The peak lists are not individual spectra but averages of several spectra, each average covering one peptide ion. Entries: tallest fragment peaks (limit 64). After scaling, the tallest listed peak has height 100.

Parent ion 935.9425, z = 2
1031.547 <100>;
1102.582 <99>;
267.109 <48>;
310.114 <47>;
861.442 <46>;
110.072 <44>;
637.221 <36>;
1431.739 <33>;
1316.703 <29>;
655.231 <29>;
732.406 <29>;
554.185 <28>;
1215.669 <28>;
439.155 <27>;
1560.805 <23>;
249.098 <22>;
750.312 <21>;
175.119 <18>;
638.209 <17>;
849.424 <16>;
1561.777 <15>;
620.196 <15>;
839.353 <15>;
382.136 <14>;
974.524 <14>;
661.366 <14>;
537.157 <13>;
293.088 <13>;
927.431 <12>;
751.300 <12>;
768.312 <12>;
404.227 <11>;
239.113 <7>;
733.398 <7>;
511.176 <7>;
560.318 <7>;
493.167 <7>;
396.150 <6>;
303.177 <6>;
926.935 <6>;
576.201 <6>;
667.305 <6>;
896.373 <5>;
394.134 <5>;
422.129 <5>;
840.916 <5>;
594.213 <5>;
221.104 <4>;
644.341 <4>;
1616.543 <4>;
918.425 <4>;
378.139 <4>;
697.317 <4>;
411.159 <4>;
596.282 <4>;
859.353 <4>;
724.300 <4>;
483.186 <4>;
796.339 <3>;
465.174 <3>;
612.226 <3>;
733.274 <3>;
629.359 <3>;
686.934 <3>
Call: EHE[Carboxy]DTLAGIEATGVTQR, 55% or E[Carboxy]HEDTLAGIEATGVTQR, 40%
Source protein: Protein YciN (yciN, P0AB61); Organism: Escherichia coli
Annotated peaks (best match): y1 at 175.119, y2 at 303.177, y3 at 404.227, y5 at 560.318, y6 at 661.366, y7 at 732.406, y8 at 861.442, y9 at 974.524, y10 at 1031.547, y11 at 1102.582, y12 at 1215.669, y13 at 1316.703, y14 at 1431.739, b2 at 267.109, y6-NH3 at 644.341, b2-H2O at 249.098, b3-H2O at 422.129, b4-H2O at 537.157, b5-H2O at 638.209, a2 at 239.113, precursor-H2O++ at 926.935, precursor-NH3++ at 927.431, imm. H at 110.072, y7 13C at 733.398

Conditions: The material is from Escherichia coli. Ions fragmented via HCD.